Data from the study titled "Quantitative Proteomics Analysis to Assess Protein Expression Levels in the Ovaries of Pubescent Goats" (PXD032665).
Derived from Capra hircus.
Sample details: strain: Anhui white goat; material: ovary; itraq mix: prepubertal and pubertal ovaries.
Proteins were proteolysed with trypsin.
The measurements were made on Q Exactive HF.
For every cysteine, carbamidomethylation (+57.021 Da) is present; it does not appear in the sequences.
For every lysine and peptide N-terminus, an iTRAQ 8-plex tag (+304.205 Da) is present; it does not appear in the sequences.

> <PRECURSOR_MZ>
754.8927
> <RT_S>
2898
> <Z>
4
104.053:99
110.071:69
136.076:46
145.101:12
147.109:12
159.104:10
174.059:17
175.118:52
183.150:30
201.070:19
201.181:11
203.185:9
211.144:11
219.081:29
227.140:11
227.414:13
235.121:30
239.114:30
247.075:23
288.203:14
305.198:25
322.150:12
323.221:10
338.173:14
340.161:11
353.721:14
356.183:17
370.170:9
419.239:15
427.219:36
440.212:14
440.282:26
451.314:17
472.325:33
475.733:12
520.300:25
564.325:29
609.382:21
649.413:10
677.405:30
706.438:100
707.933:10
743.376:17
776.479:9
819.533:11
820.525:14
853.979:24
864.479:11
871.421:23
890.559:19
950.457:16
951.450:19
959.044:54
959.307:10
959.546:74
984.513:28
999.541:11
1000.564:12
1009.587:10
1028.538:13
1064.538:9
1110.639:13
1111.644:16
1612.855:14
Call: MDSGDGVTHTVPIYEGYALPHAILR
Assignment confidence: highly likely, 90%
Precursor error: -0.5 ppm
Explained intensity: 38%
Backbone bonds with an ion: 7 of 24
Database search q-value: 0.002
Measured neutral mass: 3015.542 Da
Peptide ends: one end was not made by the enzyme
Order not shown by the fragments: M1-E15, G16-Y17, A18-L19, A22-I23
Marked peaks: 175.12 -> y(1), 288.20 -> y(2), 472.33 -> y(4), 609.38 -> y(5), 305.20 -> y(5)²⁺, 706.44 -> y(6), 353.72 -> y(6)²⁺, 890.56 -> y(8), 1110.64 -> y(10), 322.15 -> int. THT-H2O, 340.16 -> int. THT, 419.24 -> int. ALPH, 104.05 -> imm M, 110.07 -> imm H, 136.08 -> imm Y, 1111.64 -> y(10) iso1